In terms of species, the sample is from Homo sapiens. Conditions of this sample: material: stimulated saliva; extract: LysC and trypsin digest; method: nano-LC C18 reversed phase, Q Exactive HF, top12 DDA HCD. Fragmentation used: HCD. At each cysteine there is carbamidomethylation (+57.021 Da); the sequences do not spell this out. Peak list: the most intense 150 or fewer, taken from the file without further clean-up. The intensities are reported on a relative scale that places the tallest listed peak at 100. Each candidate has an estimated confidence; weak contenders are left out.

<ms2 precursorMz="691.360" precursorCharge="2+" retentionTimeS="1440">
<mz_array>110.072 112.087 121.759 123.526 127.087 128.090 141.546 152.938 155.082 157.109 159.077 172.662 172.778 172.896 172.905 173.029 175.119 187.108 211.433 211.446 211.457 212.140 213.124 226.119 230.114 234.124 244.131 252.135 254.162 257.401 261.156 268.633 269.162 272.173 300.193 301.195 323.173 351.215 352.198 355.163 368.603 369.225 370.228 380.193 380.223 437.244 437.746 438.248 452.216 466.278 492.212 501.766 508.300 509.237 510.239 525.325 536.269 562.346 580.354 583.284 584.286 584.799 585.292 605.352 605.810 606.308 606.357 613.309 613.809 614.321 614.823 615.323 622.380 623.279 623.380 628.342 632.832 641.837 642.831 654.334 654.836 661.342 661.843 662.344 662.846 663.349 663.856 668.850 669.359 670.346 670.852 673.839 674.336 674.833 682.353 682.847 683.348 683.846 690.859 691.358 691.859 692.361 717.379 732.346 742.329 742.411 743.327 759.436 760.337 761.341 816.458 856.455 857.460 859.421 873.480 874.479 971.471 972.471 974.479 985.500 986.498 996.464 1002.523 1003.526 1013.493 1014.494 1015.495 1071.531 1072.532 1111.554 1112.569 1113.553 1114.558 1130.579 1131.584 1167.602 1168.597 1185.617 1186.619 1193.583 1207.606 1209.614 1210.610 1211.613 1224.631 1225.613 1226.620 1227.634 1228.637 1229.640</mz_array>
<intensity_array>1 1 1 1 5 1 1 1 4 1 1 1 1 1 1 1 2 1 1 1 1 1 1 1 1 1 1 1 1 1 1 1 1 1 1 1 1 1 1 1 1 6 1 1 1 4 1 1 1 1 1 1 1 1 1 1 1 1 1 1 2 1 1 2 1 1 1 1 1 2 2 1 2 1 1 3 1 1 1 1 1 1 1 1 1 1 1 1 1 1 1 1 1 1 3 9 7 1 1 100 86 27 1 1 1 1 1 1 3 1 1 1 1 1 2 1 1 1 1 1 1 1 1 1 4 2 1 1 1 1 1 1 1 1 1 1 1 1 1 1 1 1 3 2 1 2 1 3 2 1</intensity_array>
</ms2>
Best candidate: GPPQQ(deam)GGHPRPPR [very strong, 99%]
Formula: C59H92N22O17; Calculated monoisotopic mass: 1380.7011 Da; Bond coverage: 12 of 12; From protein: Salivary acidic proline-rich phosphoprotein 1/2 (PRH1, P02810); Position in protein: 110-122; Organism: Homo sapiens; Residues whose order the peaks leave open: none
Annotated peaks:
immonium H: 110.072
immonium R-NH3: 112.087
a2: 127.087
a2 13C: 128.090
b2: 155.082
y1-H2O: 157.109
y1: 175.119
internal PQ: 226.119
b3-H2O: 234.124
b3: 252.135
y2-H2O: 254.162
y2: 272.173
internal PPQ: 323.173
y3-H2O: 351.215
y3-NH3: 352.198
internal PQQ(deam): 355.163
y3: 369.225
y3 13C: 370.228
b4: 380.193
y6++: 380.223
y8++: 437.244
y8++ 13C: 437.746
y8++ 13C2: 438.248
internal PPQQ(deam): 452.216
b5-NH3: 492.212
y9++: 501.766
y4-NH3: 508.300
b5: 509.237
b5 13C: 510.239
y4: 525.325
y5-NH3: 605.352
y11-NH3++: 605.810
y5-NH3 13C: 606.357
y11++: 614.321
y11++ 13C: 614.823
y11++ 13C2: 615.323
y5: 622.380
b7: 623.279
y5 13C: 623.380
y12-NH3++: 654.334
y12-NH3++ 13C: 654.836
y12++: 662.846
y12++ 13C: 663.349
y12++ 13C2: 663.856
precursor-H2O++: 682.353
precursor-NH3++: 682.847
precursor-NH3++ 13C: 683.348
precursor-NH3++ 13C2: 683.846
precursor++: 691.358
precursor++ 13C: 691.859
precursor++ 13C2: 692.361
a8: 732.346
b8-H2O: 742.329
y6-NH3: 742.411
b8-H2O 13C: 743.327
y6: 759.436
b8: 760.337
b8 13C: 761.341
y7: 816.458
y8-NH3: 856.455
y8-NH3 13C: 857.460
y8: 873.480
y8 13C: 874.479
y9-NH3: 985.500
y9-NH3 13C: 986.498
b10-NH3: 996.464
y9: 1002.523
y9 13C: 1003.526
b10: 1013.493
b10 13C: 1014.494
b10 13C2: 1015.495
y10-NH3: 1113.553
y10-NH3 13C: 1114.558
y10: 1130.579
y10 13C: 1131.584
b12: 1207.606
y11-NH3: 1210.610
y11-NH3 13C: 1211.613
y11: 1227.634
y11 13C: 1228.637
y11 13C2: 1229.640